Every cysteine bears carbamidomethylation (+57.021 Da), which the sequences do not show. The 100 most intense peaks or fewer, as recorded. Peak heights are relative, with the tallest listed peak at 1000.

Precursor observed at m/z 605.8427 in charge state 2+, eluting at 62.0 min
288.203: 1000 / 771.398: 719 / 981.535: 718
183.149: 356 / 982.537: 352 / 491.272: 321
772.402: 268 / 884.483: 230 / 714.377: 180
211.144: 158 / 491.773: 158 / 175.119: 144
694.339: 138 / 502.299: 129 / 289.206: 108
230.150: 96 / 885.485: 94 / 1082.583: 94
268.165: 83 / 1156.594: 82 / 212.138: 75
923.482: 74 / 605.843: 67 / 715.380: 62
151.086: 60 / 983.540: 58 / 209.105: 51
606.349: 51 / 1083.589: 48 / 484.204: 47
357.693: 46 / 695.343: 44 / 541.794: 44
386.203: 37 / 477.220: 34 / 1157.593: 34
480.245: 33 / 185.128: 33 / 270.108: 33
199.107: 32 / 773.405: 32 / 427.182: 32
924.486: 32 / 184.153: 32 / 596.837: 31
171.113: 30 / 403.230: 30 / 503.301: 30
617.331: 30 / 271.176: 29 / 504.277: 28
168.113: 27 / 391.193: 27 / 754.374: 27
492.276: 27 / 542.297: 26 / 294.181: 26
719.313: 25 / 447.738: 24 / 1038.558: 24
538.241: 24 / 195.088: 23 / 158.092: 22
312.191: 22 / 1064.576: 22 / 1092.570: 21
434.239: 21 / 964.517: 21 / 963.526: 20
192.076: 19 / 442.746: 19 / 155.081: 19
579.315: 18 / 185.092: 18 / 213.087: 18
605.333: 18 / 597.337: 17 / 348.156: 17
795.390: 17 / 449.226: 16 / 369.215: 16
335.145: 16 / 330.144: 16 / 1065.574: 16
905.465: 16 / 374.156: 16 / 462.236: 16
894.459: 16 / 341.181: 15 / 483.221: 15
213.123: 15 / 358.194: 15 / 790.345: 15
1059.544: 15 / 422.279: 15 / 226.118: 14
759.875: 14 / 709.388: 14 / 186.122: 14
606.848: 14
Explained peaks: GP internal = 155.08; y_1-NH3 = 158.09; LG internal = 171.11; y_1 = 175.12; PL-CO internal = 183.15; PL-CO internal iso1 = 184.15; PD-CO internal = 185.09; TP internal = 199.11; PL internal = 211.14; b_2-H2O = 212.14; PD internal = 213.09; b_2-NH3 = 213.12; b_2 = 230.15; PLG internal = 268.17; GPD internal = 270.11; y_2-NH3 = 271.18; y_2 = 288.20; y_2 iso1 = 289.21; TPL-H2O internal = 294.18; TPL internal = 312.19; y_6²⁺ = 357.69; y_6²⁺ iso1 = 358.19; TPLG internal = 369.22; y_7²⁺ = 386.20; y_3 = 403.23; b_4-H2O = 422.28; PDVD internal = 427.18; y_8²⁺ = 442.75; PLGPD internal = 480.25; y_9²⁺ = 491.27; y_9²⁺ iso1 = 491.77; y_9²⁺ iso2 = 492.28; y_4 = 502.30; y_4 iso1 = 503.30; y_10²⁺ = 541.79; y_10²⁺ iso1 = 542.30; PLGPDV internal = 579.32; precursor-H2O²⁺ = 596.84; precursor-H2O²⁺ iso1 = 597.34; precursor²⁺ = 605.84; precursor²⁺ iso1 = 606.35; precursor²⁺ iso2 = 606.85; y_5 = 617.33; b_7 = 709.39; y_6 = 714.38; y_6 iso1 = 715.38; y_7-NH3 = 754.37; y_7 = 771.40; y_7 iso1 = 772.40; y_7 iso2 = 773.41; y_8 = 884.48; y_8 iso1 = 885.49; b_9-H2O = 905.47; b_9 = 923.48; b_9 iso1 = 924.49; y_9-H2O = 963.53; y_9-NH3 = 964.52; y_9 = 981.54; y_9 iso1 = 982.54; y_9 iso2 = 983.54; y_10-H2O = 1064.58; y_10-H2O iso1 = 1065.57; y_10 = 1082.58; y_10 iso1 = 1083.59
Sequence: KTPLGPDVDLR
Confidence in the match: 99%
Modified residues: none
Elemental formula: C53H91N15O17
Calculated monoisotopic mass: 1209.6717 Da
Explained intensity: 86%
Backbone bonds with an ion: 10 of 10
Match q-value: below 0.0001
Protein: ATP-dependent zinc metalloprotease FtsH (ftsH, Q5LNU8)
Observed mass: 1209.671 Da

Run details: The study's record names Alteromonas macleodii and Ruegeria pomeroyi DSS-3. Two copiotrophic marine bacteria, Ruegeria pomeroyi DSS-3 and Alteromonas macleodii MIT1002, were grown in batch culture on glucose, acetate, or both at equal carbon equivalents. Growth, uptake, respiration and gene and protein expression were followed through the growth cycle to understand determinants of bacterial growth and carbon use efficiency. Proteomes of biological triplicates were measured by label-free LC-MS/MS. Protein digestion was performed with trypsin. These spectra were measured on Orbitrap Fusion.